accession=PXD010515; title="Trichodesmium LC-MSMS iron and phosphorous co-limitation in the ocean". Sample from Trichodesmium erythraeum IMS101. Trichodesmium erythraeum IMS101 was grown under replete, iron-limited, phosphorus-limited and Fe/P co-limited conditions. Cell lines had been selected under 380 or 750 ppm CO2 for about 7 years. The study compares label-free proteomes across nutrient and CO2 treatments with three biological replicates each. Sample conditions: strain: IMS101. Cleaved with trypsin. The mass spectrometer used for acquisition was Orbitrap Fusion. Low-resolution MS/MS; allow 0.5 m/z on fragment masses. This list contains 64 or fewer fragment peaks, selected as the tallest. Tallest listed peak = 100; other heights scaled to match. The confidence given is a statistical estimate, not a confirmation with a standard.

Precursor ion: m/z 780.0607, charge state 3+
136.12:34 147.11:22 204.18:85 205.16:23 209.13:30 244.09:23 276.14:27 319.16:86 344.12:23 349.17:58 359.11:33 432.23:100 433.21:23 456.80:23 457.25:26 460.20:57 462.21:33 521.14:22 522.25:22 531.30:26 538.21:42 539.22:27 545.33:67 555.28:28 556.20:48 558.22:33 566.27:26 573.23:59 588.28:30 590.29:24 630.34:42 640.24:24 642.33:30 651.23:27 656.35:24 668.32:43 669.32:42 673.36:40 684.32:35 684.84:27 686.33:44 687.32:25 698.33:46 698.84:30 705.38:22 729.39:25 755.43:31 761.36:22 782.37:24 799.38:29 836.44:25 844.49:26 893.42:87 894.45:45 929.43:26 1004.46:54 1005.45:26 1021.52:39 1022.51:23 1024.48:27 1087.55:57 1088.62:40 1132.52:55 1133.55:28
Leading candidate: QTNQTLIDAGFQQGYQIIDGK
Certainty: confident
Theoretical neutral mass: 2337.1601 Da
Matched intensity: 47%
Backbone bonds with an ion: 13 of 20
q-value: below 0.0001
From protein: Methyltransferase type 12 (Tery_2156, Q113D4)
Location: 208-228
Protein's organism: Trichodesmium erythraeum
Assigned peaks:
136.12: imm Y
147.11: y1
204.18: y2
319.16: y3
344.12: b3
432.23: y4
433.21: y4 isotope
545.33: y5
555.28: b5-H2O
566.27: y10-H2O^2+
573.23: b5
656.35: y6-NH3
668.32: b6-H2O or y12-H2O^2+
673.36: y6
686.33: b6
687.32: b6 isotope
761.36: y14-H2O^2+
782.37: b7-NH3
799.38: b7
836.44: y7
893.42: y8
894.45: y8 isotope
1021.52: y9
1022.51: y9 isotope
1024.48: b10-H2O
1087.55: b20-H2O^2+